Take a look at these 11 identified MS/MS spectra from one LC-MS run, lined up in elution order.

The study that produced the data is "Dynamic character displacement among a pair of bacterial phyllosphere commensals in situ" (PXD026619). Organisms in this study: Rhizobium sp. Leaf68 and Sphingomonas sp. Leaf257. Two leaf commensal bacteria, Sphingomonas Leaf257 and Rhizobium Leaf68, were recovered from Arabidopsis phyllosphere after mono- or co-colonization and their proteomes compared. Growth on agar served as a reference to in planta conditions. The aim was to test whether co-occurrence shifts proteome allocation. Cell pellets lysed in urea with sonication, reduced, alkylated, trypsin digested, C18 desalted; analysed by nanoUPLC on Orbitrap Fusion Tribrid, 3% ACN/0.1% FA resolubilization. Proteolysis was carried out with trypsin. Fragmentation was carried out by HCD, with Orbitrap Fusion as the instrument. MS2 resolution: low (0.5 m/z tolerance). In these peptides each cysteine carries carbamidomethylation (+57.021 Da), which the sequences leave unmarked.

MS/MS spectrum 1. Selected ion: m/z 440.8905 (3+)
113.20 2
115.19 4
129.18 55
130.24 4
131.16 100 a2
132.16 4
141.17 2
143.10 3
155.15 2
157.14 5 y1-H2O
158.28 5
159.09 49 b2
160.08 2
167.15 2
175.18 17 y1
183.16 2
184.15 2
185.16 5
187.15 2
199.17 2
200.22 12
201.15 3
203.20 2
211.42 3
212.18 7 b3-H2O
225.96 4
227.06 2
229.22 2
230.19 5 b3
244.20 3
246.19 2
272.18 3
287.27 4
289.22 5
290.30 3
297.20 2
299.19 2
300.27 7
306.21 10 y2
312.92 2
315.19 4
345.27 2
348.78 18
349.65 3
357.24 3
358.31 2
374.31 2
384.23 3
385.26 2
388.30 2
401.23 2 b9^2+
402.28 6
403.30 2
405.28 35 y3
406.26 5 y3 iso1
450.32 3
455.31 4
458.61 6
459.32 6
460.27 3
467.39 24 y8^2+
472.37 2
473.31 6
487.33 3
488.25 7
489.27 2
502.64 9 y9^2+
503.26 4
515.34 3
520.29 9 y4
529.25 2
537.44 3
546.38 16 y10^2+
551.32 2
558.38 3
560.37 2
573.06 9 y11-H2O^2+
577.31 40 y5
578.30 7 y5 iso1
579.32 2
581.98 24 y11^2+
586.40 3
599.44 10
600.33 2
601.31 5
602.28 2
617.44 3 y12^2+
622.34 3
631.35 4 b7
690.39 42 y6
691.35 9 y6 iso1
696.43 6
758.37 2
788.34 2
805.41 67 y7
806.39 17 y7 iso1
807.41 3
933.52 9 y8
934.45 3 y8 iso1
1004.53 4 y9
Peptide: SAASAKDLGDVMR (0.99)
PTMs: none | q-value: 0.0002

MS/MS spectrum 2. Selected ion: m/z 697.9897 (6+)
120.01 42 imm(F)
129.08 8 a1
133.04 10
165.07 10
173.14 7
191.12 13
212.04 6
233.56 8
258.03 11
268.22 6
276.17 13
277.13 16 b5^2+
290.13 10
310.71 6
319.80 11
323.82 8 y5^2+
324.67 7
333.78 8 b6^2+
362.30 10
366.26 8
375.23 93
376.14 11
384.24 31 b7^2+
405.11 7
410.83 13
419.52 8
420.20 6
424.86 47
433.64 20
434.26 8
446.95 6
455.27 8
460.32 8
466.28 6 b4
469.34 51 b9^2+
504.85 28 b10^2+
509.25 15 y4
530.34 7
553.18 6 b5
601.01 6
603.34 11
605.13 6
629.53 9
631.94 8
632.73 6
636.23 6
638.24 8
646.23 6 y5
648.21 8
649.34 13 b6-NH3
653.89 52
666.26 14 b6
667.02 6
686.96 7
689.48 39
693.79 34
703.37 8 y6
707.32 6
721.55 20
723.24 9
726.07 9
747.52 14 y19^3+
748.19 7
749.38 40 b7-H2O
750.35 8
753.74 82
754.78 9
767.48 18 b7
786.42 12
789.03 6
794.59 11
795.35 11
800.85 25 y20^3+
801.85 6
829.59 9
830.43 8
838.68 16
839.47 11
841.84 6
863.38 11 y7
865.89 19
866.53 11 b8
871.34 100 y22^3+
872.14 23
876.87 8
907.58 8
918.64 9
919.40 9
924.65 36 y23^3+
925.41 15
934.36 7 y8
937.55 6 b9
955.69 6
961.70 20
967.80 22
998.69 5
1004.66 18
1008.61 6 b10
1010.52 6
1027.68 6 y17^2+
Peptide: RGHDSLTVAAFQECPNCGELKRPHNLCTACGHYNGR (0.99)
PTMs: only the fixed ones | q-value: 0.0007

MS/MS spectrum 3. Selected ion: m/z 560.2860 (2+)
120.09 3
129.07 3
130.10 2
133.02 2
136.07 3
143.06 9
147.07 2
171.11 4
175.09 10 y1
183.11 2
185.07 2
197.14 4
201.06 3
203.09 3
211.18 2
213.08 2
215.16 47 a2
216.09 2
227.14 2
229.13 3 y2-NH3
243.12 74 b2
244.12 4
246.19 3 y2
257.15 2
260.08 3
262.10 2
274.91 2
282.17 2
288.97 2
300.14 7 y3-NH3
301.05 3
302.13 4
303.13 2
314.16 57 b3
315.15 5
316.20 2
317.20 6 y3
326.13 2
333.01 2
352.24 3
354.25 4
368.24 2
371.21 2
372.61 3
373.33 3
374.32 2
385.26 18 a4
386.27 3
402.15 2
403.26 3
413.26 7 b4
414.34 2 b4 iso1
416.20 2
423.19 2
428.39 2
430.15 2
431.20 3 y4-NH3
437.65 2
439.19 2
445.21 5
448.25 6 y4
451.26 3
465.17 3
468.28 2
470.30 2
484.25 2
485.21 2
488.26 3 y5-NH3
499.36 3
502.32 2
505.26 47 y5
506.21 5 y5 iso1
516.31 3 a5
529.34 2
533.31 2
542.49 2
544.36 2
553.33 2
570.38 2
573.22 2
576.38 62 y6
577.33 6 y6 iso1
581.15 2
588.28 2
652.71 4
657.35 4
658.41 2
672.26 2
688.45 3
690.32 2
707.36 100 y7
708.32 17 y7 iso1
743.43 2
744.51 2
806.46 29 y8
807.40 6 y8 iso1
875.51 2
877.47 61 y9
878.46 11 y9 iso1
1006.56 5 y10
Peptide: LEAVMAGMAAR (0.99)
PTMs: none | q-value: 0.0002

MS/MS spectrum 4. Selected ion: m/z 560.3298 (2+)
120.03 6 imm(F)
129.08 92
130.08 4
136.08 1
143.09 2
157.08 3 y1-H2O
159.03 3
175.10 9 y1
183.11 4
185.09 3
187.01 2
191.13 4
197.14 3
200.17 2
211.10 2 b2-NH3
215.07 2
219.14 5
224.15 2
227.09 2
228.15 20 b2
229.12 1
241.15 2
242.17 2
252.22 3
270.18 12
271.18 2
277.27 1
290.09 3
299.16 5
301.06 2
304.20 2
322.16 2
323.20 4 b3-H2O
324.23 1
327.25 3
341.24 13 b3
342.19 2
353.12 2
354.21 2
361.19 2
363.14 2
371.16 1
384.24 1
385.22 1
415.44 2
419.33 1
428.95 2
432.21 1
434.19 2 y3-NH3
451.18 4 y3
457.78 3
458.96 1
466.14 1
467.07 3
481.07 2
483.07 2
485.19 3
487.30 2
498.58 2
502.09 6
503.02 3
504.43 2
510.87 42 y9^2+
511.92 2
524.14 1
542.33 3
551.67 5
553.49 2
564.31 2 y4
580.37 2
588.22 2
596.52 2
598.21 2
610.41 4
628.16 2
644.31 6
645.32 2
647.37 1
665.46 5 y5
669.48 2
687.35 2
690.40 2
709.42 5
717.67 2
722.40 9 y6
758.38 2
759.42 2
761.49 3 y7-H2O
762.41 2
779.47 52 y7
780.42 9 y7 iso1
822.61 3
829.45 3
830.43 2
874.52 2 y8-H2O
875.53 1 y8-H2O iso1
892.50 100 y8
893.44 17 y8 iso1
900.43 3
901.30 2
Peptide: VKLGGTLFER (0.99)
PTMs: none | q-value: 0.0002

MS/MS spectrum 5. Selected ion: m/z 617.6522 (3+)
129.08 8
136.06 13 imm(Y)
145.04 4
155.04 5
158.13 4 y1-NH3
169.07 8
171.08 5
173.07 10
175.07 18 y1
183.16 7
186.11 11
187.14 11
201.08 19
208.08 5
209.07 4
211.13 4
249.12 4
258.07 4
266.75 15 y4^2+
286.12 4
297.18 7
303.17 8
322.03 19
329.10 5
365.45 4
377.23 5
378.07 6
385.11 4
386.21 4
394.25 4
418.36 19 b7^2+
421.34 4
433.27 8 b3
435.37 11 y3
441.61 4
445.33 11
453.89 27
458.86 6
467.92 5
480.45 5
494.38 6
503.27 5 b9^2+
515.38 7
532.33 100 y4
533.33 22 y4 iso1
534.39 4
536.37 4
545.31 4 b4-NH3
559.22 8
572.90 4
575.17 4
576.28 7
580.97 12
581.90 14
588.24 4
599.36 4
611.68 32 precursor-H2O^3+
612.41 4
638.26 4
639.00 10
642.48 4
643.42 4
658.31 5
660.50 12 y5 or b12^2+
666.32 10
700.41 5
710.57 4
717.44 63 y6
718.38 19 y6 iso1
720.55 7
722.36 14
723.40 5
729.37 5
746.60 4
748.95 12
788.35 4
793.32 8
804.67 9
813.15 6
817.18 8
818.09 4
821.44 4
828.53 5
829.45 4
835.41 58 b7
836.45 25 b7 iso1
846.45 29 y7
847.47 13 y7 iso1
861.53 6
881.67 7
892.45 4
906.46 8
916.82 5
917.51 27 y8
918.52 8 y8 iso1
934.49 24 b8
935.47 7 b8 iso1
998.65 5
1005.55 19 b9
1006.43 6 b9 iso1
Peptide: LYREGTDVAEGQPLFR (0.99)
PTMs: none | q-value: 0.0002

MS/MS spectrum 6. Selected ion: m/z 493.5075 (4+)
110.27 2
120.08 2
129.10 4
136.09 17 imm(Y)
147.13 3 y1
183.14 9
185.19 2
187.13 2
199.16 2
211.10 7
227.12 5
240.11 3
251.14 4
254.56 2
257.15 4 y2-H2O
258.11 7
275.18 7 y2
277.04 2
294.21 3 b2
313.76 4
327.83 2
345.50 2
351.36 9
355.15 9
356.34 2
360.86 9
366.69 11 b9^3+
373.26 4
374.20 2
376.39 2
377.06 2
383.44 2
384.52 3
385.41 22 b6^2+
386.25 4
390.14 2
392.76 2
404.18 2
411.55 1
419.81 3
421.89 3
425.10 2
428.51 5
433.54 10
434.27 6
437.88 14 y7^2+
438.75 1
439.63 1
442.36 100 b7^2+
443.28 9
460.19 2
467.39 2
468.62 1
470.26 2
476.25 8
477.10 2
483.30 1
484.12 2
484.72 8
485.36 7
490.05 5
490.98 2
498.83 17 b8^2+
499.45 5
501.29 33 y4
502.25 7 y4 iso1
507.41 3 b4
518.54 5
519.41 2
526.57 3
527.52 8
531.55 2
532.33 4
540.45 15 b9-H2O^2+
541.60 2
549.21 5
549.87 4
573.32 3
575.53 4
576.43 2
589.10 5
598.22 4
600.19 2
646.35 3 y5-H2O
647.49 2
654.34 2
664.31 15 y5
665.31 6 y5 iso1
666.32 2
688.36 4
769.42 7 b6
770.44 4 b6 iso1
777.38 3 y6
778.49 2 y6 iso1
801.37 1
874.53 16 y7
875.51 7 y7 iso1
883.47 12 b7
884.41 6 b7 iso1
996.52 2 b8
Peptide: HRVNFDNLTPLYPEQK (0.99)
PTMs: none | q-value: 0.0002

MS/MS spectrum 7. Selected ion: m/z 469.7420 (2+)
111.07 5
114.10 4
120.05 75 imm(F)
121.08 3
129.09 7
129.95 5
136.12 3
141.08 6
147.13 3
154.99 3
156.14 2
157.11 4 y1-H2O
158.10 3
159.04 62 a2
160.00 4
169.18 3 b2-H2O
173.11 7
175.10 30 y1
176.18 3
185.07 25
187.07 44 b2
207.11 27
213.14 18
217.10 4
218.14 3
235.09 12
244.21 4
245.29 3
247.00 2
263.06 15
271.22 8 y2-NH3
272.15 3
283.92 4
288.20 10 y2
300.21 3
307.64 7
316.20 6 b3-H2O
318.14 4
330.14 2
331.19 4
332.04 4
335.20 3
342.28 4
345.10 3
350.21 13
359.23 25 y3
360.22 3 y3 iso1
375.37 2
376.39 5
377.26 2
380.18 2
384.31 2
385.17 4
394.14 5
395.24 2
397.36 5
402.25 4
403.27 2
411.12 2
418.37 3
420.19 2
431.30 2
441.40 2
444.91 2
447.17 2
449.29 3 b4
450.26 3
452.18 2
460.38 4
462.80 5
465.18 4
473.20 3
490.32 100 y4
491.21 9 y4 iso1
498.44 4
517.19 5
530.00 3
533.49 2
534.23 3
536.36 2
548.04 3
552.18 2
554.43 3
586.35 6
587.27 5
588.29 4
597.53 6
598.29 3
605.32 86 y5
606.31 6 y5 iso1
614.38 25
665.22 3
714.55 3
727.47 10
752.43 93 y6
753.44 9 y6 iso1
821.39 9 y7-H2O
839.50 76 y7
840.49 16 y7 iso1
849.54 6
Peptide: VSFDMAIR (0.99)
PTMs: none | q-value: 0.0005

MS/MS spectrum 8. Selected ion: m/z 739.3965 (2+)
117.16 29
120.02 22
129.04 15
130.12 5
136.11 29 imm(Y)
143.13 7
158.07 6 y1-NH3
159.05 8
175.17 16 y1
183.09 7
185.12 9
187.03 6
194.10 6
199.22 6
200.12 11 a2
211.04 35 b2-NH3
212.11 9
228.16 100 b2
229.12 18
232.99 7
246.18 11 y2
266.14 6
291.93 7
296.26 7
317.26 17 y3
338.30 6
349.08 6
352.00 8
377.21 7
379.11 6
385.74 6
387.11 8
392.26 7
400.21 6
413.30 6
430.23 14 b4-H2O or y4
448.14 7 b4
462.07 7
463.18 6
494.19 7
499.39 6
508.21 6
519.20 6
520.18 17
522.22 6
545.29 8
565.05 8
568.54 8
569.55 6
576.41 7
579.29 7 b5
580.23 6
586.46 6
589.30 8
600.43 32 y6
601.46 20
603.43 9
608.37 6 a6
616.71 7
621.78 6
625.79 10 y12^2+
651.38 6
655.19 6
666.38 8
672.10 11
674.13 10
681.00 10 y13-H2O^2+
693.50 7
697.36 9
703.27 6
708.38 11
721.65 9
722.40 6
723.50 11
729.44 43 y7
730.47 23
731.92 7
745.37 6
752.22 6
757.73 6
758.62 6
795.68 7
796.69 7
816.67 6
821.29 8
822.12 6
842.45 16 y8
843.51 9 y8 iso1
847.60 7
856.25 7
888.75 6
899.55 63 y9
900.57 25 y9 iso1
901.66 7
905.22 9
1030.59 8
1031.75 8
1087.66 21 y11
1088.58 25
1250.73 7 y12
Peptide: VQYGMGLEGLIAAR (0.99)
PTMs: none | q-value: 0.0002

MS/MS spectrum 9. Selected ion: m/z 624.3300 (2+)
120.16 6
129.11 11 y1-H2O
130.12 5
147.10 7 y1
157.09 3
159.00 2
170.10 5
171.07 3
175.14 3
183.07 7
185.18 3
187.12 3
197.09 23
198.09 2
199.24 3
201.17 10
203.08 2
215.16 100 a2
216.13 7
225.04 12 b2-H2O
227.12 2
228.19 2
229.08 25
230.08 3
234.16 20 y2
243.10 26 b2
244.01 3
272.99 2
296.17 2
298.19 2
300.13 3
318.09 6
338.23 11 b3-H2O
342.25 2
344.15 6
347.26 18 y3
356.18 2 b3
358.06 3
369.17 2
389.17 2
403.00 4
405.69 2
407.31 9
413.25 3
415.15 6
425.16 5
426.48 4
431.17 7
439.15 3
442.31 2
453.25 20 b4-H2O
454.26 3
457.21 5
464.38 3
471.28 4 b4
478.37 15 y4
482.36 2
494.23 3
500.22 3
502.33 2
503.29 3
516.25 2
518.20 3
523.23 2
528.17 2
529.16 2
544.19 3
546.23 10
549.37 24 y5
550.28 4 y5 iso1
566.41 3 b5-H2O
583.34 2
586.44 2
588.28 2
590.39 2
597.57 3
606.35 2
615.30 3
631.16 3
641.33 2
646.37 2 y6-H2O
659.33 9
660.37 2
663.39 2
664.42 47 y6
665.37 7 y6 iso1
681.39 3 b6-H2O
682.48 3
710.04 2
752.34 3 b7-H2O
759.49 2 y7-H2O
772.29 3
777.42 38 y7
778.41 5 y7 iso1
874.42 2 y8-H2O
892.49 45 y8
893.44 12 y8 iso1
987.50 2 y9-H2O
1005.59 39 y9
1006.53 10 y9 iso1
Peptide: EILDLDAMLSK (0.99)
PTMs: none | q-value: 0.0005

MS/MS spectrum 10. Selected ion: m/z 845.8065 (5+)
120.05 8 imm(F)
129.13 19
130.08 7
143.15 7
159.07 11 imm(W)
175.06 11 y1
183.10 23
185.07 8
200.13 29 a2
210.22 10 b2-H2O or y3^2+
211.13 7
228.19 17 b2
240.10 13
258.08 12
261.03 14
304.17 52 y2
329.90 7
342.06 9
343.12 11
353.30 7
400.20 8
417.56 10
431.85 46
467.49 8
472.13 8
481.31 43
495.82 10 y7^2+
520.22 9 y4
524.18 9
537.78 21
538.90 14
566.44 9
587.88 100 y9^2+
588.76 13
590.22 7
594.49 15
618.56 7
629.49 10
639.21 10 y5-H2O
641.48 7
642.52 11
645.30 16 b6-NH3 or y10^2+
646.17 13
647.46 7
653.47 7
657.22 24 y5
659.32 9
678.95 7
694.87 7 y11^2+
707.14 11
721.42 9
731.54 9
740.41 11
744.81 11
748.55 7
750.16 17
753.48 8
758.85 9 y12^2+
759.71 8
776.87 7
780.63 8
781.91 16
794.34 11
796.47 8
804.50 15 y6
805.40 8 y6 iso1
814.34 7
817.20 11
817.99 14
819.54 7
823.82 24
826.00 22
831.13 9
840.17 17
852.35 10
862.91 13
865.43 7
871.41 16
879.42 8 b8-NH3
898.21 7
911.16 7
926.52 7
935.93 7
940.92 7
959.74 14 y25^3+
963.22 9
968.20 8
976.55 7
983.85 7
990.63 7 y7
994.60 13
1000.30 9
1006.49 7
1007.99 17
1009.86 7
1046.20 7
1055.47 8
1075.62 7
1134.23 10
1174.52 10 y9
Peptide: QVM[Oxidation]EASPHVLLAGAGADRFSVEQGLEQVDPSWFHTDER (0.95)
PTMs: oxidation on M3 | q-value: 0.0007

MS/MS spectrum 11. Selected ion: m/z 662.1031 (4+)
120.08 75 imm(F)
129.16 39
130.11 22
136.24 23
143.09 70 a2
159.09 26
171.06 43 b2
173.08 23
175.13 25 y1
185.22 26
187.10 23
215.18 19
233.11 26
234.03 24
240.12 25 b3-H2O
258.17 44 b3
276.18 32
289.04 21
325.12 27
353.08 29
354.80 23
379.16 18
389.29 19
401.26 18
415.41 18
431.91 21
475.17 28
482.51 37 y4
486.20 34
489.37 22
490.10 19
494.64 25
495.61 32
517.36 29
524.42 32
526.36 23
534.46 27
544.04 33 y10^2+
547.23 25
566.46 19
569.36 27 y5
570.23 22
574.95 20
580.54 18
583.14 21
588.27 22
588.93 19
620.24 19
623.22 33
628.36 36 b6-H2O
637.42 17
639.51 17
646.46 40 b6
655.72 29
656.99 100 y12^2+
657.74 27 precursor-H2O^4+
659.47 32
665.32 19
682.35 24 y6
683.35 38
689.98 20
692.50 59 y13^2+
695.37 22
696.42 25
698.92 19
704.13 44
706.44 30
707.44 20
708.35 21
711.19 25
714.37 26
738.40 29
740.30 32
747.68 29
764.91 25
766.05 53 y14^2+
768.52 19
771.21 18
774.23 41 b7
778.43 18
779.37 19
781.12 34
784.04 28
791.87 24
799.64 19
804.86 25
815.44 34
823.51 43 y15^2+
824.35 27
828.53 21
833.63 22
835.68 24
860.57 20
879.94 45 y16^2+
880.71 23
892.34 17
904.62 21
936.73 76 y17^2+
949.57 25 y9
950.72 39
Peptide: AVSIFQQLLDM[Oxidation]APEHPAVLSGHIR (0.99)
PTMs: oxidation on M11 | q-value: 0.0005